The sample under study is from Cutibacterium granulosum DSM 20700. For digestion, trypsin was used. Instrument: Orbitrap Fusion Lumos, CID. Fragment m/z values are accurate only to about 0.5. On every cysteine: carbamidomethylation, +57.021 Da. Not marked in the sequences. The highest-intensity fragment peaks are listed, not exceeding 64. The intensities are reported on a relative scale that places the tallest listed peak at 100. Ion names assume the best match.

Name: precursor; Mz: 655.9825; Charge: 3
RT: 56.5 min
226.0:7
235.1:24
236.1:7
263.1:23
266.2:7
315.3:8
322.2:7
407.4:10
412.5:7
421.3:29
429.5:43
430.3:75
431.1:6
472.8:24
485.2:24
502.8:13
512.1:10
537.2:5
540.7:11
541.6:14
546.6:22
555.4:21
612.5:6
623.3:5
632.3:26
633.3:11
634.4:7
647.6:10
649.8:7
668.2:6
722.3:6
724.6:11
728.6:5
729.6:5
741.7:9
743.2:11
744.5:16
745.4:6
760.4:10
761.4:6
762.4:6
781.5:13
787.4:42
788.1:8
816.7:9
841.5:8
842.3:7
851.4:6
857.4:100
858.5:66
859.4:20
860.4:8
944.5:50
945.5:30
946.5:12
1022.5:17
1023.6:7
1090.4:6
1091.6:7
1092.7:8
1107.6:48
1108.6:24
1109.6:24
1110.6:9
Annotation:
| m/z | ion |
|---|---|
| 266.2 | b2+ |
| 322.2 | y2+ |
| 421.3 | b7-H2O++ |
| 429.5 | y6++ |
| 430.3 | b7++ |
| 472.8 | y7++ |
| 485.2 | y3+ |
| 502.8 | b8-H2O++ |
| 512.1 | b8++ |
| 555.4 | b9++ |
| 632.3 | y4+ |
| 633.3 | y4+ isotope |
| 668.2 | b11++ |
| 741.7 | b12++ |
| 744.5 | b6+ |
| 745.4 | b6+ isotope |
| 760.4 | y5+ |
| 761.4 | y5+ isotope |
| 841.5 | b7-H2O+ |
| 857.4 | y6+ |
| 858.5 | y6+ isotope |
| 944.5 | y7+ |
| 945.5 | y7+ isotope |
| 1022.5 | b8+ |
| 1023.6 | b8+ isotope |
| 1091.6 | b9-H2O+ |
| 1107.6 | y8+ |
| 1108.6 | y8+ isotope |
Leading candidate: HKPFFSN(+0.98)YSPQFYFR
Estimated confidence: likely, 80%
Other contenders: none of these, long shot, 20%